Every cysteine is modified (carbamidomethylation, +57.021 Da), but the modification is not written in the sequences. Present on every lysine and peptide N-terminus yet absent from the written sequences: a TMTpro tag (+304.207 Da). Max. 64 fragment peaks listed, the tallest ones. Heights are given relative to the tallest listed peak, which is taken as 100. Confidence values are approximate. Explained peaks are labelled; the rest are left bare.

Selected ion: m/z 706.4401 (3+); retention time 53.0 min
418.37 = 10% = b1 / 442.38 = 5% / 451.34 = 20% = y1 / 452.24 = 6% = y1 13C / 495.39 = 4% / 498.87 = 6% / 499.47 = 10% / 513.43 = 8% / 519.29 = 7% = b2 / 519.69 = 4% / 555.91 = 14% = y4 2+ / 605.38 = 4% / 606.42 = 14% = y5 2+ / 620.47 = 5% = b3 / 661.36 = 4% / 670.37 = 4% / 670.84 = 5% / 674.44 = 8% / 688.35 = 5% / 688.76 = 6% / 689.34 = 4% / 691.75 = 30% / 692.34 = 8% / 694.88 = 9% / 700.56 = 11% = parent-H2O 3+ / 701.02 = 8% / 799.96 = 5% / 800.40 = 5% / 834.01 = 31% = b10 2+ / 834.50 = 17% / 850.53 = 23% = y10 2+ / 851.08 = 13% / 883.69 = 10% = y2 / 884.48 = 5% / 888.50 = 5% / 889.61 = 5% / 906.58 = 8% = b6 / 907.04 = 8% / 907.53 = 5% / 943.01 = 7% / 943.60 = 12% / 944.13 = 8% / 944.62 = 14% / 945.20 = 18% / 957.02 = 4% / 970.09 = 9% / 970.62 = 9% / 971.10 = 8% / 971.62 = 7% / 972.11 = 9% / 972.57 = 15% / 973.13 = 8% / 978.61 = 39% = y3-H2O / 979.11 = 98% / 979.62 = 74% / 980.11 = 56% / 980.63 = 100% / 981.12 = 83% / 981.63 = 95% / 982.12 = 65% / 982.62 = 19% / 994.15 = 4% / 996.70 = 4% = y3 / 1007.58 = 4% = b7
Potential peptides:
  LTTASQTNIKK (prob. 0.99)
Error: -2.5 ppm
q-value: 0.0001
Protein match: U3 small nucleolar RNA-associated protein NOL7 (NOL7, Q9UMY1)
Neutral mass: 2116.298 Da
Stretches of unproven order: A4-Q6

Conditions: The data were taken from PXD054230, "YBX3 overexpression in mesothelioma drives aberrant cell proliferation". Source organism: Homo sapiens. Conditions of this sample: material: cultured cells; mixed conditions: mesothelioma patient-derived cell lines 7T, 8T, 13T and healthy primary control cells. Proteolysis: trypsin. Mass spectrometer Orbitrap Fusion Lumos, fragmentation CID. Fragment masses are of low resolution, good to about 0.5 m/z.